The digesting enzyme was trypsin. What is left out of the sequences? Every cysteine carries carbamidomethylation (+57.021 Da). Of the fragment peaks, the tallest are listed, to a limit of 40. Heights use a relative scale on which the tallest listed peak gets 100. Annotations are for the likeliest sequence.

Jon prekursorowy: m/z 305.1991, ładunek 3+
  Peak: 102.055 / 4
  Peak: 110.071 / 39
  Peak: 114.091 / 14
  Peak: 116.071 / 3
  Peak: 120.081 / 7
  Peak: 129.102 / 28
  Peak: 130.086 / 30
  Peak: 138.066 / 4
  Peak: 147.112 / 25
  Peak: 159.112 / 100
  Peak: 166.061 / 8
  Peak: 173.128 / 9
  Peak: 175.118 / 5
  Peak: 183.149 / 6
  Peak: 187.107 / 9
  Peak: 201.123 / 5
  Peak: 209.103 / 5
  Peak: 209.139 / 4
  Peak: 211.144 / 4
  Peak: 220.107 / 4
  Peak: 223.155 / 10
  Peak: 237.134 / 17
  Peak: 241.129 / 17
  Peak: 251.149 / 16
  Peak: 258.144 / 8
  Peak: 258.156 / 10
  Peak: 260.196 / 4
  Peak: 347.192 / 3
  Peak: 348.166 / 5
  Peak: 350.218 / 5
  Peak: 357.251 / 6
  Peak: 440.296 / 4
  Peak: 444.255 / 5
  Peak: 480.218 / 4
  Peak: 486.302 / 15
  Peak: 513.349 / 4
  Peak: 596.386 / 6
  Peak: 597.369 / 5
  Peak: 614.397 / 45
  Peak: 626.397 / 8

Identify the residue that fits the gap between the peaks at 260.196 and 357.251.
Delta = 97.055; match: proline (P) (residue mass 97.053).

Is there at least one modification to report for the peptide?
No, nothing to report.

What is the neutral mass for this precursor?
912.575 Da. Working: subtract the proton mass 1.00728 from the m/z, then multiply by 3.

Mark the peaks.
y1 = 147.11; y2 = 260.20; y3 = 357.25; y4 = 513.35; y5 = 614.40; b2 = 201.12; y1-H2O = 129.10; y1-NH3 = 130.09; y5-H2O = 596.39; y5-NH3 = 597.37; a2 = 173.13; int SVTR = 444.26

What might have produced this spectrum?
ISVTRPLK [99%]

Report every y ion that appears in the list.
y1, y2, y3, y4 and y5.

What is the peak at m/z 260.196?
The ion at m/z 260.196 is y2, corresponding to the last 2 residues (LK), charge 1+.

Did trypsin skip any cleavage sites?
No missed sites.